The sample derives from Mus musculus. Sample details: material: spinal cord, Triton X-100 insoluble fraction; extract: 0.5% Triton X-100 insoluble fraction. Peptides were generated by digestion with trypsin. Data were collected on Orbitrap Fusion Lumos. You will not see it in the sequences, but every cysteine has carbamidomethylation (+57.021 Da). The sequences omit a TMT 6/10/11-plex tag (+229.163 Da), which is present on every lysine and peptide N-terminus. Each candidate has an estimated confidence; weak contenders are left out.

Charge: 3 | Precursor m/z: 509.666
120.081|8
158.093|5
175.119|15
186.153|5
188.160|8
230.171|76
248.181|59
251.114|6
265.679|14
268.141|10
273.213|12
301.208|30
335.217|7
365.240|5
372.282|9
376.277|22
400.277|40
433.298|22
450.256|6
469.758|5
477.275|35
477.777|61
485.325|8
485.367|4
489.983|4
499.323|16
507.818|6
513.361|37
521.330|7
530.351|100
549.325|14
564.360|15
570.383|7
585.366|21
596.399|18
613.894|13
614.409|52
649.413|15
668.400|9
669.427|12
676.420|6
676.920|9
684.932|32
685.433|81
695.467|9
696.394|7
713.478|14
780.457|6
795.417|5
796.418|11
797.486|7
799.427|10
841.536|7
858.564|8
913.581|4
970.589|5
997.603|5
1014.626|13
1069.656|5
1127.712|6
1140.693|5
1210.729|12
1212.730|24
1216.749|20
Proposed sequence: AVITVQRPGK [almost certain]
Mods: only the fixed ones; Formula: C63[13C]8H125N17[15N]2O17; Explained intensity: 50%; Cleavages seen: 9 of 9; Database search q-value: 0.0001; Species: Mus musculus; Neutral mass: 1525.976 Da
Labelled peaks: [(530.35, "y3"), (230.17, "whole tag"), (614.41, "b4"), (400.28, "b2"), (513.36, "b3"), (301.21, "b1"), (433.30, "y2"), (376.28, "y1"), (596.40, "b4-H2O"), (499.32, "b7^2"), (564.36, "y8^2"), (265.68, "y3^2"), (713.48, "b5"), (1014.63, "y7"), (613.89, "y9^2"), (273.21, "a1"), (669.43, "y4-NH3"), (695.47, "b5-H2O"), (372.28, "a2"), (335.22, "y4-NH3^2"), (841.54, "b6"), (797.49, "y5-NH3"), (507.82, "y7^2"), (1127.71, "y8"), (997.60, "y7-NH3"), (913.58, "y6"), (485.37, "a3")]